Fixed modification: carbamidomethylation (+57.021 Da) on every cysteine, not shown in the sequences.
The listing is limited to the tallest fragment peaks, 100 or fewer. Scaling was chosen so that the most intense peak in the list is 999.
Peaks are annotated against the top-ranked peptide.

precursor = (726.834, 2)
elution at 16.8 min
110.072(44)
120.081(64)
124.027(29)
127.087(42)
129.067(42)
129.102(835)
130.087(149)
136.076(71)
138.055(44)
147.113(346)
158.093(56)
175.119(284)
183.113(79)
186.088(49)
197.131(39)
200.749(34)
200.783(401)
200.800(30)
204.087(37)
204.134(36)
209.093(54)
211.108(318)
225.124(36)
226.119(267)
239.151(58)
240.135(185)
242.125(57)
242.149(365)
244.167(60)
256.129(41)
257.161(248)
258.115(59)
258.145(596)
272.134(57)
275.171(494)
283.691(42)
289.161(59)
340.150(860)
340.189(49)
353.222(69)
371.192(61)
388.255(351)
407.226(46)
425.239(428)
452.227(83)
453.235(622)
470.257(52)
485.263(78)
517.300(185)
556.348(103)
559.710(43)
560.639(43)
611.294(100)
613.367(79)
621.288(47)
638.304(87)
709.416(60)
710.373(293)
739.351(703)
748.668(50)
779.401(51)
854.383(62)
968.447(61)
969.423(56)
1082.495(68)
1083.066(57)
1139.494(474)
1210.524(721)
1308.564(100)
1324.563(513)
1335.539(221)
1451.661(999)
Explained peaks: 1210.524 is y10; 739.351 is y5; 1324.563 is y11; 1139.494 is y9; 175.119 is y1; 226.119 is b2-NH3; 638.304 is y4; 452.227 is y3; 136.076 is Y immonium; 854.383 is y6; 289.161 is y2; 272.134 is y2-NH3; 158.093 is y1-NH3; 621.288 is y4-NH3
Possible peptides:
#1 KNAGNNDTWYNR (99%)
Mods: none; Calculated monoisotopic mass: 1451.6542 Da; Explained intensity: 26%; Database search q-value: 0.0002; Source protein: Indole-3-acetaldehyde oxidase (LOC724933, A0A7M7IGD2); Neutral mass: 1451.653 Da

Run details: Sample origin: Apis mellifera. Digest: trypsin. Analysis was carried out on Q Exactive.